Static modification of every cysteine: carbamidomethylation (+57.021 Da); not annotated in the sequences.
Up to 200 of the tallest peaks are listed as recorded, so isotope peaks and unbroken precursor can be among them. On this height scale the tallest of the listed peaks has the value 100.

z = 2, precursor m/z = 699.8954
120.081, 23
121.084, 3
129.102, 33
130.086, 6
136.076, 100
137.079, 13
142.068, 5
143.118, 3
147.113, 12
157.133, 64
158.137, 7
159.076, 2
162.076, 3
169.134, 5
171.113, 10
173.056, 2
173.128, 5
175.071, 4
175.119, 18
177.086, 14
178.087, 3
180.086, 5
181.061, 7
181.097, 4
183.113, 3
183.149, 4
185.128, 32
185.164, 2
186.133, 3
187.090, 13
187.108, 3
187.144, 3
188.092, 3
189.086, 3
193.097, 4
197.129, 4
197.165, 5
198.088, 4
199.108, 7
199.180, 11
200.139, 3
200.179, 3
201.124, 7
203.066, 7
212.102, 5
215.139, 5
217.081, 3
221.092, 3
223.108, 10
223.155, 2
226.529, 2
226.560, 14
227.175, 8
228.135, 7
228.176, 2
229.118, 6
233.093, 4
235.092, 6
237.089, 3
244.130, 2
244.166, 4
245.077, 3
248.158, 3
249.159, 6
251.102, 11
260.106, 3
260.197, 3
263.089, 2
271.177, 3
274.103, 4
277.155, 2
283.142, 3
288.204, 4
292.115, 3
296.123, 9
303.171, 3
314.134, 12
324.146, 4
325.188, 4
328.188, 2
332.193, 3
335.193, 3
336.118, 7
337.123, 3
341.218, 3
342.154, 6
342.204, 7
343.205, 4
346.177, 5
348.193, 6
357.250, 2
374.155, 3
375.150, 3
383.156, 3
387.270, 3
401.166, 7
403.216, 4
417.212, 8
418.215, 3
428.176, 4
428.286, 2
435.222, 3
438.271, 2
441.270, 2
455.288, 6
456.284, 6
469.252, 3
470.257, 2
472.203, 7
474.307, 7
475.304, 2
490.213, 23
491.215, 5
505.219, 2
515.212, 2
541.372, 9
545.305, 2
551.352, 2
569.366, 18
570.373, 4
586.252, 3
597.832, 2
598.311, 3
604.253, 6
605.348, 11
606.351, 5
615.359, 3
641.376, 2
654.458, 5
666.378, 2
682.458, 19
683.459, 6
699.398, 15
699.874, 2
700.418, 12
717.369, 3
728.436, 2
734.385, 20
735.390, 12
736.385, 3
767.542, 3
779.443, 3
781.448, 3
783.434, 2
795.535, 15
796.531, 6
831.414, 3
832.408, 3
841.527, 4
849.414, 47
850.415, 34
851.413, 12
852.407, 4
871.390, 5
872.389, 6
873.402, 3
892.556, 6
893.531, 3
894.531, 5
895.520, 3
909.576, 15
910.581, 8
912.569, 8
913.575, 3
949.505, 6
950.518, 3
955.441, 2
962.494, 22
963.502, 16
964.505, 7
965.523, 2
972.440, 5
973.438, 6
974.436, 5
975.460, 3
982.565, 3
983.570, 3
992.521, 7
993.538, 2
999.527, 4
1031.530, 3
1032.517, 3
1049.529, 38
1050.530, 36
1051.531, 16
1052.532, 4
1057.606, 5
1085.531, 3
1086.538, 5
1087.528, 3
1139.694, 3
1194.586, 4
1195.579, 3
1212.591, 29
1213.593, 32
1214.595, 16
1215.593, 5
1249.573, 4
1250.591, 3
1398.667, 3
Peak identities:
ion	m/z
y2 +SA	177.086
y3 +D	292.115
y5 +PT	490.213
y6 +N	604.253
b4	456.284
b5 +I	569.366
b6 +I	682.458
b7 +I	795.535
b8 +N	909.576
b8 2+	455.288
y2-H2O	159.076
y3-H2O	274.103
y4-H2O	375.150
y5-H2O	472.203
y6-H2O	586.252
b3-H2O	325.188
b4-H2O	438.271
b5-H2O	551.352
b8-NH3	892.556
a2	200.179
a4	428.286
a5	541.372
a6	654.458
a7	767.542
y2 M+1	178.087
y5 M+1	491.215
b5 M+1	570.373
b6 M+1	683.459
b7 M+1	796.531
b8 M+1	910.581
Best match: KVDLIIINPTDSA - 90%
Modifications: none
Formula: C62H107N15O21
Monoisotopic mass: 1397.7766 Da
Mass error: -0.2 ppm
Matched intensity: 14%
Cleavages seen: 7 of 12
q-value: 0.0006
Precursor neutral mass: 1397.776 Da
Order taken from the database: K1-L4, P9-T10, S12-A13

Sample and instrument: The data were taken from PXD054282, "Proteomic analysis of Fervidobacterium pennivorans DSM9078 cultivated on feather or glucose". Organism(s): Fervidobacterium pennivorans DSM 9078. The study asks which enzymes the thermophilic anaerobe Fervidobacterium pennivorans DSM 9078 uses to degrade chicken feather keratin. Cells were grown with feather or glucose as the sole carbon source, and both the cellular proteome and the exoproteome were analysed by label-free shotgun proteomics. Experimental condition: strain: DSM 9078; genome: CP003260. Digest: trypsin. Instrument used: Orbitrap Exploris 480.